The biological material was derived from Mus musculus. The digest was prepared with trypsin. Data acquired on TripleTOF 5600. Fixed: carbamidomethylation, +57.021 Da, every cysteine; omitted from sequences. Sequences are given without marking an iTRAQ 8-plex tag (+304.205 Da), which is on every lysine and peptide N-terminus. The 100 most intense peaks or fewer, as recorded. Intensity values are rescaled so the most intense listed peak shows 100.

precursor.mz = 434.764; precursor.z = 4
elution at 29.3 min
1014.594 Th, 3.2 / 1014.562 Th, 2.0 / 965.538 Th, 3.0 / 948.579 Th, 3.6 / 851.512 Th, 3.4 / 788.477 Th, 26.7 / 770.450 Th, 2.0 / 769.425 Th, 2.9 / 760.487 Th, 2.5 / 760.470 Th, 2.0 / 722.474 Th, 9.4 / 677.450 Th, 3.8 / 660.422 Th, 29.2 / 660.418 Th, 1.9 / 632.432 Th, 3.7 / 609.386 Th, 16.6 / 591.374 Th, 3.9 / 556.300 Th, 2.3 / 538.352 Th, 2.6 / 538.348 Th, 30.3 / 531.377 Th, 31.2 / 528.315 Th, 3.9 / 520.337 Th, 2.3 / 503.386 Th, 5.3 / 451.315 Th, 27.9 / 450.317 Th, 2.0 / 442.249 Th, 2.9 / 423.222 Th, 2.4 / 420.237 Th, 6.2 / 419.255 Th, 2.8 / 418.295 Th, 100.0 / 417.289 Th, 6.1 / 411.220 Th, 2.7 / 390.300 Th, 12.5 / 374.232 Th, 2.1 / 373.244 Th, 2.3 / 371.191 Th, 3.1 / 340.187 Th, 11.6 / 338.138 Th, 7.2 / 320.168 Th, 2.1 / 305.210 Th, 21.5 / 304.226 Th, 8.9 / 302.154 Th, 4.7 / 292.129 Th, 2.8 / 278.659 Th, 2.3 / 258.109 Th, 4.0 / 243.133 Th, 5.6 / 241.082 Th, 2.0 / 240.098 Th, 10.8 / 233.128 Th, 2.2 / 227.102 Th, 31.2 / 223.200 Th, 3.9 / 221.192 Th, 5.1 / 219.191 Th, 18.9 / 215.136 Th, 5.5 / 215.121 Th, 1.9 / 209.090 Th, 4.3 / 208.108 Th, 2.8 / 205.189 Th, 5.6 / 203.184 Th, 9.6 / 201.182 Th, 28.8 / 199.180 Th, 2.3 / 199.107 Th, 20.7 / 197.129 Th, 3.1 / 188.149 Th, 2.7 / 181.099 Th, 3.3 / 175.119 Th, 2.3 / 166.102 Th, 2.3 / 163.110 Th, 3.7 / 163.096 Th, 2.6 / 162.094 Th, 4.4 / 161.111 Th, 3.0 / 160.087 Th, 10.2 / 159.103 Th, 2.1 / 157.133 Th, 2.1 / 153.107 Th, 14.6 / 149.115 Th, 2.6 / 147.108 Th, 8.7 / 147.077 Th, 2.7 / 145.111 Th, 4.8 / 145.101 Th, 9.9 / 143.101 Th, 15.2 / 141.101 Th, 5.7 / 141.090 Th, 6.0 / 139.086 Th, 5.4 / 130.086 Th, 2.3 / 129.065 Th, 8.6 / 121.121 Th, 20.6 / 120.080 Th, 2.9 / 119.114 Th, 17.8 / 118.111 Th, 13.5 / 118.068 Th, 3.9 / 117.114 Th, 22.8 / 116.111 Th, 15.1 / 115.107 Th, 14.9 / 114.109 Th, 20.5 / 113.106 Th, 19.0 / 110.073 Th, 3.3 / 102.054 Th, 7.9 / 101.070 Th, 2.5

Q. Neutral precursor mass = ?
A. Evaluating 4 × (m/z − 1.00728) gives 1735.027 Da.

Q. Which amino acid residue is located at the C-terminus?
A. K, lysine.

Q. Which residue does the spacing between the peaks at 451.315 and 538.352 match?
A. The two peaks differ by 87.037; this matches serine (S), residue mass 87.032.

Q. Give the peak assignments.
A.
- 451.315: y1 +K
- 538.352: y2 +S
- 609.386: y3 +A
- 722.474: y4 +L
- 851.512: y5 +E
- 948.579: y6 +P
- 418.295: b1 +L
- 531.377: b2 +I
- 660.422: b3 +E
- 788.477: b4 +Q
- 1014.562: b6 +PE
- 520.337: y2-18
- 591.374: y3-18
- 390.300: a1
- 503.386: a2
- 632.432: a3
- 760.487: a4
- 340.187: internal PEL
- 371.191: internal IEQ
- 411.220: internal PELA
- 101.070: imm(Q)
- 102.054: imm(E)
- 305.210: intact tag
- 113.106: reporter
- 114.109: reporter
- 115.107: reporter
- 116.111: reporter
- 117.114: reporter
- 118.111: reporter
- 119.114: reporter
- 121.121: reporter

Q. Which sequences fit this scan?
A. LIEQPELASK
Reliability: 0.99